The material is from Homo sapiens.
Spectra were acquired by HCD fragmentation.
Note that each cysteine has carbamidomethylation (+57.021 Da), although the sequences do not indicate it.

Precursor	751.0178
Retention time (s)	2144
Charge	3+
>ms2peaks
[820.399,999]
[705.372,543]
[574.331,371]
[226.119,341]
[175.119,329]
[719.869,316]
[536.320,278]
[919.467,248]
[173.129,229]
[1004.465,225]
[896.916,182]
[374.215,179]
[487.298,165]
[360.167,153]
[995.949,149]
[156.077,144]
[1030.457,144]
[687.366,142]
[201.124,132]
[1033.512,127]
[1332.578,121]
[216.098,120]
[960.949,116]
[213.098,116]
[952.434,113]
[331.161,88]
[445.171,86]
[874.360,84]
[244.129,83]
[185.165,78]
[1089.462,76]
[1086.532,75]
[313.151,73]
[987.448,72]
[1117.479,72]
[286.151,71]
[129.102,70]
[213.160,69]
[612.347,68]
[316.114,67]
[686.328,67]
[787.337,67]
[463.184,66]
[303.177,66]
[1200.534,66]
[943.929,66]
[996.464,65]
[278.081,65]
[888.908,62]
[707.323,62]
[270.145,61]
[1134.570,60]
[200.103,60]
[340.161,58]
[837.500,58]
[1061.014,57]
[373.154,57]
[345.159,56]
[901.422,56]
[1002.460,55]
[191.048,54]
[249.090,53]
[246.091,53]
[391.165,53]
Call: [Carbamyl]-SLSQGNRDESTNVDMSLAQR, almost certain, 99%
Modifications: carbamylation on the N-terminus
Calculated mass: 2250.0295 Da
Mass error: +0.9 ppm
Bonds covered: 16 of 19
Source protein: Annexin A11 (ANXA11, P50995)
Protein positions: 340-359
Neutral mass: 2250.032 Da
Stretches of unproven order: G5-D8
Marked peaks: 173.13 -> internal LS-CO | 175.12 -> y1 | 200.10 -> internal AQ | 201.12 -> internal LS | 216.10 -> internal SQ | 226.12 -> b2-H2O | 244.13 -> b2 | 286.15 -> y2-NH3 | 303.18 -> y2 | 313.15 -> b3-H2O | 331.16 -> b3 | 374.22 -> y3 | 487.30 -> y4 | 574.33 -> y5 | 687.37 -> y6-H2O | 705.37 -> y6 | 707.32 -> b13-H2O++ | 820.40 -> y7 | 874.36 -> b16-NH3++ | 896.92 -> y16++ | 901.42 -> b8 | 919.47 -> y8 | 952.43 -> y17-NH3++ | 960.95 -> y17++ | 995.95 -> y18-NH3++ | 1002.46 -> a9 | 1004.47 -> y18++ | 1030.46 -> b9 | 1033.51 -> y9 | 1061.01 -> y19++ | 1117.48 -> b10 | 1200.53 -> b11-H2O | 1332.58 -> b12